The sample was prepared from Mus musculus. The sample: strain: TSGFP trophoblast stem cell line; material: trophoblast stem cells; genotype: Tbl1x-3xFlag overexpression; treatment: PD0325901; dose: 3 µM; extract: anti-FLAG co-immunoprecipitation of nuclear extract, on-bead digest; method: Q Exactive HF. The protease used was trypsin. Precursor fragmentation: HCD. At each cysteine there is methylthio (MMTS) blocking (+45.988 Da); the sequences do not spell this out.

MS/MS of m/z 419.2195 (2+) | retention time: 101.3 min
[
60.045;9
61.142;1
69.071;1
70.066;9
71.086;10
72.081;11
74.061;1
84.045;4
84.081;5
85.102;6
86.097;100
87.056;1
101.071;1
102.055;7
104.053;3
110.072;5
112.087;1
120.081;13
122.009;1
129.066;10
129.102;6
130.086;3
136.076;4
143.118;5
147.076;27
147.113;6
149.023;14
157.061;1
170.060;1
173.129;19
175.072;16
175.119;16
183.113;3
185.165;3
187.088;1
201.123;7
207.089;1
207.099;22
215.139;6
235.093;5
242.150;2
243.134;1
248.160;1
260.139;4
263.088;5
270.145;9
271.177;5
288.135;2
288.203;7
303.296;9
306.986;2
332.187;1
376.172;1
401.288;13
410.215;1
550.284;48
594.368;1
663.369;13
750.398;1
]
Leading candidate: SSICLLR
Confidence: near certain
Competing matches: none in contention
Modifications: only the fixed ones
Intensity explained: 62%
Bonds covered: 6 of 6
Order not shown by the fragments: none
Peaks accounted for: {"y1": 175.119, "y2": 288.203, "y3": 401.288, "y4": 550.284, "y5": 663.369, "y5++": 332.187, "y6": 750.398, "b2": 175.072, "y2-NH3": 271.177, "b2-H2O": 157.061, "b3-H2O": 270.145, "a1": 60.045, "a2": 147.076, "prec-H2O++": 410.215, "int(SI-CO)": 173.129, "int(SI-H2O)": 183.113, "int(SI)": 201.123, "int(IC-CO)": 235.093, "int(IC)": 263.088, "int(ICL)": 376.172, "imm. L/I": 86.097, "imm. R-NH3": 112.087}